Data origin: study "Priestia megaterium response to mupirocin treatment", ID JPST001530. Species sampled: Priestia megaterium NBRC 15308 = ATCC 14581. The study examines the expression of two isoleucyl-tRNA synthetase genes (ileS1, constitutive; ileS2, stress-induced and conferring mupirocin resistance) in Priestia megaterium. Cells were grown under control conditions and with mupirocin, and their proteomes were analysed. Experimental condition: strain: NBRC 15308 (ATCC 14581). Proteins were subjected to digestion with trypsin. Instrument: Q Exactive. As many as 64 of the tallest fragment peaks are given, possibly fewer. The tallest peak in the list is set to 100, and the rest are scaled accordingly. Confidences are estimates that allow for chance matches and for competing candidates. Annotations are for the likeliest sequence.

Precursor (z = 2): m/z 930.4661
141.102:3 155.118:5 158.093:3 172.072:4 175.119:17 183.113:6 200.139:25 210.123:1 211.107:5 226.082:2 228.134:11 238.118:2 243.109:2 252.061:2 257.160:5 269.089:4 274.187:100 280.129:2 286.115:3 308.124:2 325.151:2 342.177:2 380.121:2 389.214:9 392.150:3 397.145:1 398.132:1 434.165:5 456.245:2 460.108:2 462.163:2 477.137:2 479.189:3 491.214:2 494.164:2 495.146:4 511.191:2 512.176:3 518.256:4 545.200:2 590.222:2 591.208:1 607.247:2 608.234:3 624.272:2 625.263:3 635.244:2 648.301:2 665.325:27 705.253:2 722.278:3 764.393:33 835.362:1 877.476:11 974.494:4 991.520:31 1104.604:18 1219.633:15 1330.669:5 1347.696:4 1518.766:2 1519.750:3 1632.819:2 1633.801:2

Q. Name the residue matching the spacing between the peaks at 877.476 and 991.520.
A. The observed gap, 114.044, agrees with the residue mass of asparagine (N), 114.043.

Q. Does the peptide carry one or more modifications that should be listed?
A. No.

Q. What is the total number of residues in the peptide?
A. 16 residues.

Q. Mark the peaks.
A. [(158.093, "y1-NH3"), (172.072, "NG internal"), (175.119, "y1"), (200.139, "a2"), (210.123, "b2-H2O"), (211.107, "b2-NH3"), (228.134, "b2"), (243.109, "NQ internal"), (257.160, "y2-NH3"), (274.187, "y2"), (286.115, "NGN internal"), (325.151, "b3-NH3"), (342.177, "b3"), (389.214, "y3"), (456.245, "DINI internal"), (491.214, "VFED internal"), (518.256, "y4"), (624.272, "b6-NH3"), (648.301, "y5-NH3"), (665.325, "y5"), (764.393, "y6"), (877.476, "y7"), (974.494, "y8-NH3"), (991.520, "y8"), (1104.604, "y9"), (1219.633, "y10"), (1330.669, "y11-NH3"), (1347.696, "y11"), (1518.766, "y13")]

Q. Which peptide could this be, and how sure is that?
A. NINGNQDINIVFEDVR, high, 99%

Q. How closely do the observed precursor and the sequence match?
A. Since the calculated m/z is 930.4659, the error works out to +0.2 ppm.